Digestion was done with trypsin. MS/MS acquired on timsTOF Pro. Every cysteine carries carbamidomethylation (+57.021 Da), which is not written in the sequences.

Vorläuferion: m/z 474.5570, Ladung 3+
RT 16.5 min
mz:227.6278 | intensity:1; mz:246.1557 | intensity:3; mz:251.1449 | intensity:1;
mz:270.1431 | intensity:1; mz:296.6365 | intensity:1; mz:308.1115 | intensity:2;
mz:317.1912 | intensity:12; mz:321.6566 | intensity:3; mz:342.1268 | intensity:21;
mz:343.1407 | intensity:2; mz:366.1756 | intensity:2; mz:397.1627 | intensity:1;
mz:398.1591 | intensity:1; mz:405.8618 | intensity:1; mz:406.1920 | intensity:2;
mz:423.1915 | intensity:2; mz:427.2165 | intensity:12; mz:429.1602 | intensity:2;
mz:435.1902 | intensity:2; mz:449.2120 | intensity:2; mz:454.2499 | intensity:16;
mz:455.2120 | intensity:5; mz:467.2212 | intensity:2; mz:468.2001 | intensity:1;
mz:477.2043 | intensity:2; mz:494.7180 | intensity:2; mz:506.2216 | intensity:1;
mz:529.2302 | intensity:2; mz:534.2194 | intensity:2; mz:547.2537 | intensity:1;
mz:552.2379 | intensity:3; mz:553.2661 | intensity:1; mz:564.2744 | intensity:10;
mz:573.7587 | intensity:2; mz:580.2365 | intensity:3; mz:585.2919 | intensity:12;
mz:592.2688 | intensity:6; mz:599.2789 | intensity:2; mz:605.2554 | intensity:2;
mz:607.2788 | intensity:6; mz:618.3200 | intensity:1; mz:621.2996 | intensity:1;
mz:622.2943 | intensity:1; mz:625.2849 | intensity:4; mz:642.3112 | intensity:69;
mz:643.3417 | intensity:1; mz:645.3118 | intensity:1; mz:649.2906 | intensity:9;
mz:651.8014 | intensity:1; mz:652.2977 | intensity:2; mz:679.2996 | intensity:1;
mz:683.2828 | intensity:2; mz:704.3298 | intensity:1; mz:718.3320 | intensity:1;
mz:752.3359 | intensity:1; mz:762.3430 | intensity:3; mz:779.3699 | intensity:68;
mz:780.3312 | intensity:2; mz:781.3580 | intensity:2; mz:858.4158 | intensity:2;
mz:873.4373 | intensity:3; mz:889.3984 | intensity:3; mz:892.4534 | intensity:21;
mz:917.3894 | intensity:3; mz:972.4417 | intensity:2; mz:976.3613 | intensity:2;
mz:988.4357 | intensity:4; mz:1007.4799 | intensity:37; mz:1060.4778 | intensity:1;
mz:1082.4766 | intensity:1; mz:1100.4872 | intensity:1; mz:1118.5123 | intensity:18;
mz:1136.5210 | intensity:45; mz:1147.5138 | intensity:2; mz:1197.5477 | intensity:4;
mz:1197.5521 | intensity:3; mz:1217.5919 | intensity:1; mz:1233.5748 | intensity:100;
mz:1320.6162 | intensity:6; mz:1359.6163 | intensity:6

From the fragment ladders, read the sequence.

Taking the precursor at m/z 474.5570 with its charge of 3+, we get a neutral mass of 1420.649 Da.

y ions in order from the C-terminus, measured from water plus a proton (19.018):
y2 246.1557: +227.1379 = tentatively A + R, or L/I + N, or Q + V, order unknown
y3 317.1912: +71.0355 = A
y4 454.2499: +137.0587 = H
y5 585.2919: +131.0420 = M
y6 642.3112: +57.0193 = G
y7 779.3699: +137.0587 = H
y8 892.4534: +113.0835 = L/I
y9 1007.4799: +115.0265 = D
y10 1136.5210: +129.0411 = E
y11 1233.5748: +97.0538 = P
y12 1320.6162: +87.0414 = S
From the final y ion to the whole peptide (MH+): 101.04 = T

What the steps support is TSPEDLHGMHA<227.1379>; they leave the rest open. L stands for leucine or isoleucine, which have the same mass.

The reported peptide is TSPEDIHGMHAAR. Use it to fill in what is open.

227.1379: AR, 227.138 by calculation
Total: 1420.652 Da calculated, 1420.649 Da from the precursor.

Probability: 99%
Peak annotations:
* 227.6278 = y4(2+)
* 246.1557 = y2
* 317.1912 = y3
* 321.6566 = y6(2+)
* 342.1268 = internal-PED
* 366.1756 = internal-DIH
* 397.1627 = internal-GMHA
* 429.1602 = internal-SPED
* 454.2499 = y4
* 455.2120 = internal-PEDI
* 585.2919 = y5
* 592.2688 = internal-PEDIH
* 625.2849 = b6-H2O
* 642.3112 = y6
* 649.2906 = internal-PEDIHG
* 651.8014 = y12-H2O(2+)
* 652.2977 = y12-NH3(2+)
* 762.3430 = b7-H2O
* 779.3699 = y7
* 892.4534 = y8
* 1007.4799 = y9
* 1118.5123 = y10-H2O
* 1136.5210 = y10
* 1233.5748 = y11
* 1320.6162 = y12